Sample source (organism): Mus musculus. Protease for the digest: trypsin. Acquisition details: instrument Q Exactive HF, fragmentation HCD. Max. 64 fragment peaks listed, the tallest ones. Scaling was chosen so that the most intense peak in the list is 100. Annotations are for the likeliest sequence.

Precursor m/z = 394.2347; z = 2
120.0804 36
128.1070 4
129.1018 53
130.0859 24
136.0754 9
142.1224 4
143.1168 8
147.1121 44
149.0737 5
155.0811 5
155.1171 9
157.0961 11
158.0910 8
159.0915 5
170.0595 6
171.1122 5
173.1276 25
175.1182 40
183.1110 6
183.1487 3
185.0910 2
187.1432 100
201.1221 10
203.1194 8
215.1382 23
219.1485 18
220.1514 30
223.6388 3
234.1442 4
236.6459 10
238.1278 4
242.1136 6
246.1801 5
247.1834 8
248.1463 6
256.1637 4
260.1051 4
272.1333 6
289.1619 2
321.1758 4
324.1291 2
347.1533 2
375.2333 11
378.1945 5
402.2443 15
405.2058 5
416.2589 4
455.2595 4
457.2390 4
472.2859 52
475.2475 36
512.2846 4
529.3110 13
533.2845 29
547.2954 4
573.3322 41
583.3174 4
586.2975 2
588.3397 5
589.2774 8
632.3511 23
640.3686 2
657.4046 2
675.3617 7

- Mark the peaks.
  * 158.0910 = y1-NH3
* 175.1182 = y1
* 187.1432 = a2
* 215.1382 = b2
* 236.6459 = y4^2
* 375.2333 = y3
* 455.2595 = y4-NH3
* 472.2859 = y4
* 573.3322 = y5

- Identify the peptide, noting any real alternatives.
  1) TLTPSLR, probability 95%
Probably mixed in: LSLPGSSK/2 at m/z 394.73, with y1 147.1121, b2 201.1221, y2 234.1442, y3 321.1758, y4 378.1945, y5 475.2475, y7 675.3617